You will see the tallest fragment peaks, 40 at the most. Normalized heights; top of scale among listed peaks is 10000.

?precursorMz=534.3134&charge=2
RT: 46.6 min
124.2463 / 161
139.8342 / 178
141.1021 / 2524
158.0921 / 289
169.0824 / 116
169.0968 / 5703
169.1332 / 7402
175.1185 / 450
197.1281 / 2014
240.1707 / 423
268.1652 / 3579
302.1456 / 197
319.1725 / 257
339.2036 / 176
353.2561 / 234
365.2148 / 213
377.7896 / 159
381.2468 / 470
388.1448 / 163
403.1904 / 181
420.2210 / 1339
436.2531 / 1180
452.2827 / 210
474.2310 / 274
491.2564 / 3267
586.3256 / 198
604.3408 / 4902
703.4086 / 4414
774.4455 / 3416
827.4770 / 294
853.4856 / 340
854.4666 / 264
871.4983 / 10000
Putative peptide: PVPAVIATSGR, fairly high
Molecular formula: C47H82N14O14
Monoisotopic mass: 1066.6135 Da
Cleavages seen: 8 of 10
Neutral mass: 1066.612 Da
Residues the ladder does not order: P1-V2, S9-G10
Annotated peaks:
124.2463 / 161 [?]
139.8342 / 178 [?]
141.1021 / 2524 [int(PA-CO)]
158.0921 / 289 [y1-NH3]
169.0824 / 116 [?]
169.0968 / 5703 [int(PA)]
169.1332 / 7402 [a2]
175.1185 / 450 [y1]
197.1281 / 2014 [b2]
240.1707 / 423 [?]
268.1652 / 3579 [int(VPA)]
302.1456 / 197 [y3-NH3]
319.1725 / 257 [y3]
339.2036 / 176 [?]
353.2561 / 234 [?]
365.2148 / 213 [b4]
377.7896 / 159 [?]
381.2468 / 470 [int(PAVI)]
388.1448 / 163 [?]
403.1904 / 181 [y4-NH3]
420.2210 / 1339 [y4]
436.2531 / 1180 [y9 2+]
452.2827 / 210 [int(PAVIA)]
474.2310 / 274 [y5-NH3]
491.2564 / 3267 [y5]
586.3256 / 198 [y6-H2O]
604.3408 / 4902 [y6]
703.4086 / 4414 [y7]
774.4455 / 3416 [y8]
827.4770 / 294 [?]
853.4856 / 340 [y9-H2O]
854.4666 / 264 [y9-NH3]
871.4983 / 10000 [y9]

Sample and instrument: The protease here was trypsin. These are HCD spectra acquired on Orbitrap Exploris 240.